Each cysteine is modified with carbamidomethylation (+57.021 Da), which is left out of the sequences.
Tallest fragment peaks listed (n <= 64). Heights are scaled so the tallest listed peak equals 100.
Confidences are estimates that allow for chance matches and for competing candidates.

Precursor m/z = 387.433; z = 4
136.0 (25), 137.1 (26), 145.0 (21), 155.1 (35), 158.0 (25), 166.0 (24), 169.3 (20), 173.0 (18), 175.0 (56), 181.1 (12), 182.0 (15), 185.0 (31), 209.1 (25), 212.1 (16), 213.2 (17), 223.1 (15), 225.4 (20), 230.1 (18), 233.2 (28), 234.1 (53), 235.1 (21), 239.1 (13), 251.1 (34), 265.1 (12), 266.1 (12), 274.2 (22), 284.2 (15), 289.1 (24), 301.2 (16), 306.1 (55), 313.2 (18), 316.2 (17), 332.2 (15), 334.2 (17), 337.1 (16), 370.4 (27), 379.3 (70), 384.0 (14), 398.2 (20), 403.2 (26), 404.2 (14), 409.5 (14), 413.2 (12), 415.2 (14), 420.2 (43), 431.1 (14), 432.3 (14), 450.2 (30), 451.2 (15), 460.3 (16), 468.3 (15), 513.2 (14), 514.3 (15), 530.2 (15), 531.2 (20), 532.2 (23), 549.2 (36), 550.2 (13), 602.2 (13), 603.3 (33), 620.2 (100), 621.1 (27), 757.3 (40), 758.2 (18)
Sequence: KTANDM[Oxidation]IHAENMR (0.99)
Calculated mass: 1545.7028 Da | Matched intensity: 43% | Protein: Moesin (MSN, P26038) | Protein's organism: Homo sapiens | Order taken from the database: K1-T2, M6-I7
Annotated peaks: 158.0: y1-NH3, 175.0: y1, 230.1: b2, 289.1: y2-NH3, 301.2: b3, 306.1: y2, 379.3: y6++, 403.2: y3-NH3, 415.2: b4, 420.2: y3, 513.2: b5-NH3, 530.2: b5, 531.2: y4-H2O, 532.2: y4-NH3, 549.2: y4, 550.2: y4 isotope, 602.2: y5-H2O, 620.2: y5, 621.1: y5 isotope, 757.3: y6, 758.2: y6 isotope

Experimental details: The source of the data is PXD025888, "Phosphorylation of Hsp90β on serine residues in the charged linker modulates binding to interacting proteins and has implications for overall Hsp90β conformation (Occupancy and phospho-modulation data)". The sample under study is from Homo sapiens. Instrument for these spectra: Orbitrap Fusion. Fragment tolerance: 0.5 m/z.